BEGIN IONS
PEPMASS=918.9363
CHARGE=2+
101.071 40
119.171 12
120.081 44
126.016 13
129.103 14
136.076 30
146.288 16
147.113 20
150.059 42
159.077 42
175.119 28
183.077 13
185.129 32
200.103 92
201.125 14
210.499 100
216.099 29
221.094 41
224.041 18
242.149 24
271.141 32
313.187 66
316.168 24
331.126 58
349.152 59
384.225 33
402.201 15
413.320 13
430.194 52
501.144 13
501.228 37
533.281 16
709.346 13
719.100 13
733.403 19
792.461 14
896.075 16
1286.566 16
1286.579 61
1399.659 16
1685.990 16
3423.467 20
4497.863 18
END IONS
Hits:
#1 TNDVAGDGTTTATVLAQAM - near certain
Molecular formula: C74H125N21O31S; Precursor error: +0.5 ppm; Bond coverage: 9 of 18; Source protein: Chaperonin GroEL (groEL, P28598); Taxon: Bacillus subtilis; Peptide ends: one end was not made by the enzyme
Identified fragments: 150.06 [y1], 221.09 [y2], 349.15 [y3], 533.28 [y5], 733.40 [y7], 216.10 [b2], 331.13 [b3], 430.19 [b4], 501.23 [b5], 1286.58 [b14-18], 1399.66 [b15-18], 402.20 [a4], 271.14 [int. AQA], 313.19 [int. LAQ], 384.23 [int. LAQA], 101.07 [imm. Q]

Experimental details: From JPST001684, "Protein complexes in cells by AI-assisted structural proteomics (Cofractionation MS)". Source species: Bacillus subtilis subsp. subtilis str. 168. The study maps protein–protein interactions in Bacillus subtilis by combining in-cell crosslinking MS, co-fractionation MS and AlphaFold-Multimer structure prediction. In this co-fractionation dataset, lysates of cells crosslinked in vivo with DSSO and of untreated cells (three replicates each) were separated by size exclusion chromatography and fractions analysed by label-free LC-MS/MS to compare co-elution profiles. Conditions of this sample: strain: 168. The protease here was trypsin. What were the spectra measured on? Q Exactive.